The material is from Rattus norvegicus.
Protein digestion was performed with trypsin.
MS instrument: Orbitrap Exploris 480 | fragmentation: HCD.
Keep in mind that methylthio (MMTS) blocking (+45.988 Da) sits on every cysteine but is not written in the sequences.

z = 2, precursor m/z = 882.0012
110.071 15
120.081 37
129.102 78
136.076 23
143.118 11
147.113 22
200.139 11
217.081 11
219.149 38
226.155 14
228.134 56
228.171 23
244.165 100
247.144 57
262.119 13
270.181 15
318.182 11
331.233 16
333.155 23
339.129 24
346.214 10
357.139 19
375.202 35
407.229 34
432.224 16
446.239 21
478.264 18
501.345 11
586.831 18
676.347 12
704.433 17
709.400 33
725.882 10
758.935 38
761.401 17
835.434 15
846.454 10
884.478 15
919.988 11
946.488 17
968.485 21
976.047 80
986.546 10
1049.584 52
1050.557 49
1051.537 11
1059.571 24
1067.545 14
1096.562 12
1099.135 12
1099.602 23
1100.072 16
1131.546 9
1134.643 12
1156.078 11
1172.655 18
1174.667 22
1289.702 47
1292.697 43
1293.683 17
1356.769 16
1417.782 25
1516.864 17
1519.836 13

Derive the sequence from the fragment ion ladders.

The precursor's neutral mass is 1761.988 Da, given m/z 882.0012 and charge 2+.

y series, read from the C-terminus, beginning at water plus a proton (19.018):
y1 147.113: +128.095 = K
y2 244.165: +97.052 = P
y3 407.229: +163.064 = Y
y4 478.264: +71.035 = A
y6 704.433: +226.169 = tentatively L/I + L/I
y ion 1174.667: +470.234 = a stretch that the mass alone does not identify
y ion 1289.702: +115.035 = D
y ion 1417.782: +128.080 = K
y ion 1516.864: +99.082 = V
Taking the last y ion from MH+ leaves 246.13 = perhaps F + V (order unknown)

b-ion series, N-terminus onward, starting at 1.007 (a proton):
b2 247.144: +246.137 = perhaps F + V (order unknown)
b3 346.214: +99.070 = V
b ion 946.488: +600.274 = a stretch that the mass alone does not identify
b ion 1059.571: +113.083 = L/I
b ion 1172.655: +113.084 = L/I
b ion 1356.769: +184.114 = perhaps A + L/I (order unknown)
b ion 1519.836: +163.067 = Y
MH+ - H2O - last b ion: 225.15 = perhaps K + P (order unknown)

Joining the ladders at b 946.488 and y 1174.667: 357.15 = a stretch that the mass alone does not identify
Joining the ladders at b 1172.655 and y 478.264: 113.08 = L/I

These singly charged ions give only part of the sequence: <gap 246.137>VKD<gap 357.15>LLLAYPK. Leu and Ile weigh the same, so both are written L.

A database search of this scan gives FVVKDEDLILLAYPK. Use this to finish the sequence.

FV weighs 246.137, for the gap of 246.137.
EDL weighs 357.154, for the gap of 357.15.
Whole peptide: calculated 1761.992 Da, measured 1761.988.

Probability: 0.99
Matched peaks: {"y1": 147.113, "y2": 244.165, "y3": 407.229, "y4": 478.264, "y6": 704.433, "y10": 1174.667, "y11": 1289.702, "y12": 1417.782, "y12²⁺": 709.400, "y13": 1516.864, "y13²⁺": 758.935, "b2": 247.144, "b3": 346.214, "b8": 946.488, "b9": 1059.571, "b10": 1172.655, "b10²⁺": 586.831, "b12": 1356.769, "b13": 1519.836, "y1-H2O": 129.102, "y2-H2O": 226.155, "a2": 219.149, "internal-VK": 228.171, "Imm-F": 120.081, "Imm-Y": 136.076}